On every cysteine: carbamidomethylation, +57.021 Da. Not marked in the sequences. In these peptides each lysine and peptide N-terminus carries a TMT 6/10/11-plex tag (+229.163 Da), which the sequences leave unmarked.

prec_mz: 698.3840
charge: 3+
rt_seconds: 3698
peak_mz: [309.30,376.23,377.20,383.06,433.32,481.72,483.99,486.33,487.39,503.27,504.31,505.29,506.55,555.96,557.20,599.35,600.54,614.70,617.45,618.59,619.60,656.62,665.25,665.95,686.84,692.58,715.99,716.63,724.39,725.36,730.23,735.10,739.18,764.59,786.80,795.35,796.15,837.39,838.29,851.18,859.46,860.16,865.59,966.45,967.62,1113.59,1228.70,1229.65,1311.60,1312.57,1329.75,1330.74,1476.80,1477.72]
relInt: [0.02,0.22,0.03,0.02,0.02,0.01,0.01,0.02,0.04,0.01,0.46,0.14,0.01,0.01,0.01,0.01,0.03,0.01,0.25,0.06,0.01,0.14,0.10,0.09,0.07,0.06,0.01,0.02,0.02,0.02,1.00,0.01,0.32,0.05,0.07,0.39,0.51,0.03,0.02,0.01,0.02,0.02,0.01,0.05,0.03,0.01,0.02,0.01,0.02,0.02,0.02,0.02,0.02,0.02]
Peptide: PYSFIEFDTFIQK
Confidence: 0.99
Mods: only the fixed ones
Chemical formula: C96[13C]8H151N17[15N]2O26
Theoretical neutral mass: 2092.1287 Da
Intensity explained: 76%
Backbone bonds with an ion: 8 of 12
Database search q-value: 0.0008
Protein: Vesicle-trafficking protein SEC22b (SEC22B, O75396)
Position in protein: 109-121
Neutral mass: 2092.130 Da
Residues the ladder does not order: P1-F4, D8-T9
Peak assignments:
* 730.23 = b_10-H2O^2+
* 504.31 = y_2
* 795.35 = b_11^2+
* 739.18 = b_10^2+
* 617.45 = y_3
* 376.23 = y_1
* 505.29 = y_2 M+1
* 656.62 = b_9-H2O^2+
* 665.25 = b_9^2+
* 618.59 = y_3 M+1
* 692.58 = prec-H2O^3+
* 764.59 = y_4
* 966.45 = b_6
* 487.39 = y_2-NH3
* 377.20 = y_1 M+1
* 967.62 = b_6 M+1
* 837.39 = b_5
* 859.46 = b_12^2+
* 486.33 = y_2-H2O
* 1329.75 = b_9
* 309.30 = y_3^2+
* 1330.74 = b_9 M+1
* 838.29 = b_5 M+1
* 724.39 = b_4
* 1113.59 = b_7

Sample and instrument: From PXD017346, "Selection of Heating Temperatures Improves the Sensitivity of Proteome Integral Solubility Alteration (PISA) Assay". Sample organism: Homo sapiens. The peptides result from digestion with trypsin. Tandem mass spectra were obtained on Orbitrap Fusion by means of CID fragmentation. Fragments were measured at unit resolution, so match them within 0.5 m/z.